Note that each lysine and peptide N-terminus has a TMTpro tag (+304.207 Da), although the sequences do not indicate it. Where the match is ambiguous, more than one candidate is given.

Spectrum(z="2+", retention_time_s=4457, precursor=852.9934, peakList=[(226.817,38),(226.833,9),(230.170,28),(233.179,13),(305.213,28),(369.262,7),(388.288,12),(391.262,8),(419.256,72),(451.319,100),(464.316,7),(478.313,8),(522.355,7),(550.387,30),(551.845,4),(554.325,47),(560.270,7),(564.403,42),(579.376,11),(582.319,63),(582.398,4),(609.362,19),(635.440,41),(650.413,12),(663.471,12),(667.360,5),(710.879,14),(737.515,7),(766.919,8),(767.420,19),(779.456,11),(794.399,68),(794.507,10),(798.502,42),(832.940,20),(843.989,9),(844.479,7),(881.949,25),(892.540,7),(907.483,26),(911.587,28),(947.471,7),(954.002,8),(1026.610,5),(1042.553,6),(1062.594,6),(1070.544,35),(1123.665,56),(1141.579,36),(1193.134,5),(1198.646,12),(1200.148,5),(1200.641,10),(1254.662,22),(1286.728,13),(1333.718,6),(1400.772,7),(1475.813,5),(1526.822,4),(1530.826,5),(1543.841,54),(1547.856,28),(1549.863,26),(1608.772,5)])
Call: NYPDIYALK - confident
PTMs: only the fixed ones
Matched intensity: 59%
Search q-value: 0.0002
Precursor neutral mass: 1703.972 Da
Stretches of unproven order: none
What each peak is: 451.319 y1 +K, 564.403 y2 +L, 635.440 y3 +A, 798.502 y4 +Y, 911.587 y5 +I, 1026.610 y6 +D, 1123.665 y7 +P, 1286.728 y8 +Y, 419.256 b1 +N, 582.319 b2 +Y, 794.399 b4 +PD, 907.483 b5 +I, 1070.544 b6 +Y, 1141.579 b7 +A, 1254.662 b8 +L, 391.262 a1, 554.325 a2, 1042.553 a6, 843.989 prec-H2O++, 844.479 prec-NH3++, 560.270 int PDIYA, 305.213 whole tag
Looks chimeric with: NQFRPLASDSLMIEAGAK, 3+, precursor 852.81. Ions: 522.355 y2, 579.376 y3, 650.413 y4, 779.456 y5, 892.540 y6, 1333.718 b9

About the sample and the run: Biological source: Bdellovibrio bacteriovorus HD100. Experimental condition: strain: HD100 and K-12 MG1655; material: cell pellet; genotype: wild type; medium: Ca/HEPES buffer. Protein digestion was performed with trypsin. Run on Orbitrap Fusion Lumos.